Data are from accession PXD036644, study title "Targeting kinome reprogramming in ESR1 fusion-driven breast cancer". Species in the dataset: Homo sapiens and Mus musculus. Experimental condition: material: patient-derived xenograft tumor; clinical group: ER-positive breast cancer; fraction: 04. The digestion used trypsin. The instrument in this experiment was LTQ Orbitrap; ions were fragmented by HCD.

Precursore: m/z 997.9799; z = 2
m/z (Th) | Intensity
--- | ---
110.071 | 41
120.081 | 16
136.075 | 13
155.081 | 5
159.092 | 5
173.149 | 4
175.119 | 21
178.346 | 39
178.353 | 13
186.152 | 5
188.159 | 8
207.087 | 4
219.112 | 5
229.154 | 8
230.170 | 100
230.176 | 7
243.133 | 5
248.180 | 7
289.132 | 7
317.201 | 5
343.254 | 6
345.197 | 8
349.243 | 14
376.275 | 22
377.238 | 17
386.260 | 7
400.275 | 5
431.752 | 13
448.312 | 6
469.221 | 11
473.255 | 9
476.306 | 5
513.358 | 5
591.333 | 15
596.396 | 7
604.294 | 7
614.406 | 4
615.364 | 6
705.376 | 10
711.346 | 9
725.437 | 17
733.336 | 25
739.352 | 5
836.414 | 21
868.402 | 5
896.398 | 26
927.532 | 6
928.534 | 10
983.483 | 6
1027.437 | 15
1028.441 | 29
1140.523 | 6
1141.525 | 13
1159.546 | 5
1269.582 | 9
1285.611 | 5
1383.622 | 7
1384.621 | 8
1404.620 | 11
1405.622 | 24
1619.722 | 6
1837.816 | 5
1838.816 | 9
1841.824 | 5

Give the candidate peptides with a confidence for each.
1. [TMT6plex]-FVDGGMFATELEYMR | 99%

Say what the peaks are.
120.081 → Imm-F
136.075 → Imm-Y
175.119 → y1
230.170 → whole tag
289.132 → y2-NH3
349.243 → a1
377.238 → b1
448.312 → a2
469.221 → y3
476.306 → b2
591.333 → b3
705.376 → b5
711.346 → y5
836.414 → b6
983.483 → b7
1141.525 → y9-H2O
1159.546 → y9
1404.620 → y12

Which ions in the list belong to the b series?
b1, b2, b3, b5, b6 and b7.

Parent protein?
Phosphoinositide 3-kinase regulatory subunit 4 (PIK3R4, Q99570, Homo sapiens), residues 202 to 216 (other genes whose proteins hold it: 1).

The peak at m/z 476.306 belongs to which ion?
It is b2 at m/z 476.306: the first 2 residues (FV), charge 1+.

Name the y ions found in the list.
y1, y3, y5, y9 and y12.